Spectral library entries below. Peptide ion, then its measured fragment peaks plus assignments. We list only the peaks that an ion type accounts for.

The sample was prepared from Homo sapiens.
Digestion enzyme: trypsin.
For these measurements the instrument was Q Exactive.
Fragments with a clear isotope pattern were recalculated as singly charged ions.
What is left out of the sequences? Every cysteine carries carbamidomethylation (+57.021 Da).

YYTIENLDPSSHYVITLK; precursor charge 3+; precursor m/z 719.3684
157.097 3 int. PS-CO
167.081 3 int. PS-H2O
185.092 3 int. PS
187.144 46 int. TI-CO
197.128 5 int. TI-H2O
200.139 9 int. NL-CO
201.122 2 int. LD-CO
215.139 24 int. TI
225.098 2 int. SH
226.082 5 int. EN-H2O
228.134 8 int. NL
229.118 2 int. LD
237.123 3 int. YT-CO
242.186 3 y2-H2O
243.134 2 int. IE
244.093 13 int. EN
247.109 5 int. YT-H2O
260.196 9 y2
265.117 7 int. YT
299.139 100 a2
327.133 29 b2
339.166 9 int. IEN-H2O
343.160 3 int. NLD
344.181 2 int. TIE
357.177 12 int. IEN
361.244 17 y3
410.169 16 b3-H2O
428.178 12 b3
458.224 2 int. TIEN
472.200 2 int. ENLD
474.327 6 y4
507.244 2 int. YTIE
523.250 2 b4-H2O
572.245 6 int. PSSHY
573.401 3 y5
630.339 2 y11++
671.313 9 int. PSSHYV
736.459 5 y6
873.519 2 y7
1126.615 2 y10-H2O
1144.633 59 y10
1259.662 13 y11
1615.831 2 y14
2156.083 11 precursor
Estimated confidence: 99%